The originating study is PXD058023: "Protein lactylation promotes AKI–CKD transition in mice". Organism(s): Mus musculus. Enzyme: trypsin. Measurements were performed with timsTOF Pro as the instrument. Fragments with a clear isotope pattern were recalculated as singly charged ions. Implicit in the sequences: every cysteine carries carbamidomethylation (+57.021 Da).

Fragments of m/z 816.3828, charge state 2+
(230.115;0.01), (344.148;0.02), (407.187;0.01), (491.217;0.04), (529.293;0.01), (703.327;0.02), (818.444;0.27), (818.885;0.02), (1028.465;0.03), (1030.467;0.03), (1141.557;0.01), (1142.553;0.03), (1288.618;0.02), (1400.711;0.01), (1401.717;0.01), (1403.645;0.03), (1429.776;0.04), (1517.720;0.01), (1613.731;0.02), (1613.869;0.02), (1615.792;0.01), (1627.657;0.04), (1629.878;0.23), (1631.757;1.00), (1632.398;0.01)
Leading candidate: DIDFLK[hydroxyisobutyryl]EEEHDR
Assignment confidence: uncertain
Other candidates: none in contention
Ions assigned:
y7 1028.465
y8 1141.557
y9 1288.618
y10 1403.645
b3 344.148
b4 491.217
b6 818.444
precursor 1631.757